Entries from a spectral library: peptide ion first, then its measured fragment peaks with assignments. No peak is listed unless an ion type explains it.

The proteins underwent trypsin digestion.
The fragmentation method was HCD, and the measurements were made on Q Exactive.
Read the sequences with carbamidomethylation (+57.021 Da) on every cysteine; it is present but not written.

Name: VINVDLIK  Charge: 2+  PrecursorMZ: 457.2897
-----
72.081(64) imm(V)
84.081(10) imm(K-NH3)
86.097(100) imm(L/I)
87.056(3) imm(N)
129.102(13) y1-H2O
130.086(5) y1-NH3
147.113(12) y1
185.165(61) a2
186.124(3) internal NV-CO
201.123(3) internal DL-CO
213.159(10) b2
214.118(10) internal NV
228.134(3) internal IN
229.118(2) internal DL
242.186(1) y2-H2O
260.196(7) y2
327.202(2) b3
328.186(3) internal VDL
329.145(16) internal NVD
373.280(5) y3
442.229(13) internal INVD
488.307(5) y4
587.375(3) y5
684.389(2) y6-NH3
701.418(20) y6
814.503(4) y7
-----
P(correct): 0.99

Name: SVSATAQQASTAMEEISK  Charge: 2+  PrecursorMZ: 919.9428
-----
129.102(25) y1-H2O
130.086(12) y1-NH3
147.113(18) y1
159.076(15) internal SA
159.113(74) a2
173.092(19) internal AT
187.107(61) b2
200.103(17) internal AQ
216.134(10) y2-H2O
234.144(59) y2
242.113(45) internal SAT-H2O
256.129(51) b3-H2O
257.123(14) internal QQ
260.124(35) internal SAT
274.139(28) b3
301.150(13) internal TAQ
327.166(45) b4-H2O
328.160(11) internal AQQ
331.160(15) internal SATA
345.176(13) b4
347.228(34) y3
390.132(14) internal MEE
428.213(26) b5-H2O
446.225(15) b5
476.271(37) y4
499.250(25) b6-H2O
605.313(31) y5
627.309(10) b7-H2O
652.810(11) y12-H2O^2+
736.353(40) y6
807.390(34) y7
908.437(32) y8
995.470(89) y9
1066.507(100) y10
1176.557(10) y11-H2O
1177.542(39) y11-NH3
1194.566(65) y11
1304.616(11) y12-H2O
1305.602(46) y12-NH3
1322.625(44) y12
1393.661(54) y13
1494.709(29) y14
-----
P(correct): 0.99

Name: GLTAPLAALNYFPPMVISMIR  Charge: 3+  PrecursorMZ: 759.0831
-----
171.113(12) b2
175.119(8) y1
183.149(9) internal PL-CO
201.105(7) internal PM-CO
201.123(5) internal IS
211.144(10) internal PL
228.134(9) internal LN
229.100(9) internal PM
254.149(34) b3-H2O
271.176(3) y2-NH3
272.160(11) b3
282.181(17) internal APL
299.171(5) internal ALN
315.202(3) a4
325.187(17) b4-H2O
326.152(4) internal PPM
328.168(6) internal PMV
343.197(5) b4
353.218(18) internal APLA
391.196(3) internal LNY
422.240(4) b5-H2O
425.220(6) internal PPMV
466.302(8) internal PLAAL
473.764(16) y8^2+
506.275(10) y4
522.290(64) y9^2+
535.323(3) b6-H2O
538.306(4) internal PPMVI
580.344(8) internal PLAALN
619.358(13) y5
624.370(2) b7
677.397(5) b8-H2O
718.426(15) y6
790.481(3) b9-H2O
849.466(9) y7
904.522(3) b10-H2O
922.533(3) b10
946.520(43) y8
1025.563(3) y9-H2O
1026.554(5) y9-NH3
1043.573(100) y9
1190.640(11) y10
1353.706(5) y11
1354.700(6) y11 iso1
1580.824(3) y13
1581.834(4) y13 iso1
-----
P(correct): 0.99